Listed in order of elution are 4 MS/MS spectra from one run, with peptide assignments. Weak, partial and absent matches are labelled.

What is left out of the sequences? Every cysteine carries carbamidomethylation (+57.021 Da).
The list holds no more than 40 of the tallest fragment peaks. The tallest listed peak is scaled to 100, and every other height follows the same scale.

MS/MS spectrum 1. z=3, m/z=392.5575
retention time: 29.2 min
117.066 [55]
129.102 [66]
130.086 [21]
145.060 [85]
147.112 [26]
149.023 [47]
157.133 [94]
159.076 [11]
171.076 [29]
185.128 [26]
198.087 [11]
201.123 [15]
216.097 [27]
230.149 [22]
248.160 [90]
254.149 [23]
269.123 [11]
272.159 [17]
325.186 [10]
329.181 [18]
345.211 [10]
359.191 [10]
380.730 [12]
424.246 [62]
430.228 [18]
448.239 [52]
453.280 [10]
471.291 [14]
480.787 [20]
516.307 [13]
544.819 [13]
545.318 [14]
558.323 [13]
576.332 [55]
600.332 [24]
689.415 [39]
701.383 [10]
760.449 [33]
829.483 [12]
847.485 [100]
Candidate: SGAISAIKAETK, probability 0.99
Chemical formula: C50H90N14O18; Species: Homo sapiens; Precursor neutral mass: 1174.651 Da; Stretches of unproven order: A9-E10
Peaks accounted for: 847.485 is y8 | 157.133 is internal AI-CO | 248.160 is y2 | 145.060 is b2 | 129.102 is y1-H2O | 424.246 is y8^2+ | 576.332 is y5 | 117.066 is a2 | 448.239 is y4 | 689.415 is y6 | 760.449 is y7 | 216.097 is b3 | 147.112 is y1 | 185.128 is internal AI | 600.332 is b7 | 254.149 is internal AIS-H2O | 230.149 is y2-H2O | 130.086 is y1-NH3 | 480.787 is y9^2+ | 430.228 is y4-H2O | 329.181 is b4 | 272.159 is internal AIS | 201.123 is internal IS | 545.318 is y11^2+ isotope | 544.819 is y11^2+ | 558.323 is y5-H2O | 516.307 is y10^2+ | 380.730 is y7^2+ | 198.087 is b3-H2O | 159.076 is internal SA | 359.191 is y3-H2O | 345.211 is y6^2+

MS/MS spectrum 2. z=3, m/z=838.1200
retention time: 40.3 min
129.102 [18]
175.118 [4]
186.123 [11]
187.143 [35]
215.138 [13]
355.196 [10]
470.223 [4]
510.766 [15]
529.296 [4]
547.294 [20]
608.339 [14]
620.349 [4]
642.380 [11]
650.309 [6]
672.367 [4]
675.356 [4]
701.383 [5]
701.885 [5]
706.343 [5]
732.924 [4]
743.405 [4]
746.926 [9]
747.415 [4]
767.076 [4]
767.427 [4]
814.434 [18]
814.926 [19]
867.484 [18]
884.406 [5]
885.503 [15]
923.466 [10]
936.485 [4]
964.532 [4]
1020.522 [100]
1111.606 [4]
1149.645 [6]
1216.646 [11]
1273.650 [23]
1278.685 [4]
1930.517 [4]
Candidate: TLEGKLKDPEKGPVPTFQPFQR, probability 0.99
Chemical formula: C115H182N30O33; Species: Homo sapiens; Precursor neutral mass: 2511.338 Da; Stretches of unproven order: T1-L2, E3-K5, K7-D8, P9-E10, P13-V14, T16-F17, P19-Q21
Peaks accounted for: 1020.522 is y8 | 187.143 is a2 | 547.294 is y4 | 814.434 is y14^2+ | 867.484 is b8-H2O | 510.766 is y8^2+ | 885.503 is b8 | 608.339 is internal PEKGPV | 215.138 is b2 | 186.123 is internal GK | 1216.646 is y10 | 642.380 is b6 | 923.466 is y7 | 355.196 is internal PEK | 746.926 is b14^2+ | 701.885 is y12^2+ isotope | 701.383 is y12^2+ | 1111.606 is b10 | 470.223 is internal KDPE | 620.349 is b11^2+ | 675.356 is y5 | 175.118 is y1 | 529.296 is b5

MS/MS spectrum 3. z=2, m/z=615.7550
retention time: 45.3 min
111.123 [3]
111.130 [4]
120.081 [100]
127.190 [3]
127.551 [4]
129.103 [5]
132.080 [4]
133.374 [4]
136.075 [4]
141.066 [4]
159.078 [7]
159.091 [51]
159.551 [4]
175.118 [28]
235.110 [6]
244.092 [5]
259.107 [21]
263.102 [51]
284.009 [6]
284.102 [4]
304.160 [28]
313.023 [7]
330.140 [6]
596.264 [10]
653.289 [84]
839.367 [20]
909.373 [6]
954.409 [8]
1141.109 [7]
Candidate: (+42.01)-SFDWGYEER, probability 0.99
Chemical formula: C56H71N13O19; Species: Homo sapiens; Precursor neutral mass: 1229.495 Da; Stretches of unproven order: S1-F2, Y6-E7
Peaks accounted for: 120.081 is imm(F) | 653.289 is y5 | 159.091 is imm(W) | 263.102 is internal FD | 175.118 is y1 | 304.160 is y2 | 259.107 is b2-H2O | 839.367 is y6 | 596.264 is y4 | 954.409 is y7 | 235.110 is internal FD-CO | 136.075 is imm(Y)

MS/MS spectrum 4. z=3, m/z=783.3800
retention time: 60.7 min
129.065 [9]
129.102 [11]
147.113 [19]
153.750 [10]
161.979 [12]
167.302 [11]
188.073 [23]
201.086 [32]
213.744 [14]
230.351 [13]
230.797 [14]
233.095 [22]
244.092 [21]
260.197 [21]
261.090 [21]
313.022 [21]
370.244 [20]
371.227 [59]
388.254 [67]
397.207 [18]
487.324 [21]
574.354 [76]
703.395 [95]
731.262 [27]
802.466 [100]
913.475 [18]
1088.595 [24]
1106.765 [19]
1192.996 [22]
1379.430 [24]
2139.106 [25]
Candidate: MESADQAVAELN(+0.98)GTQVESVQLK, probability 0.70; else MESADQ(+0.98)AVAELNGTQVESVQLK, probability 0.15
Species: Homo sapiens; Precursor neutral mass: 2347.118 Da
Peaks accounted for (first sequence): 802.466 is y7 | 703.395 is y6 | 574.354 is y5 | 388.254 is y3 | 371.227 is y3-NH3 | 201.086 is internal AE | 1088.595 is y10 | 233.095 is a2 | 244.092 is internal DQ | 261.090 is b2 | 260.197 is y2 | 487.324 is y4 | 370.244 is y3-H2O | 147.113 is y1 | 129.102 is y1-H2O

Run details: organism=Homo sapiens. Protease for the digest: trypsin. Which fragmentation method? HCD.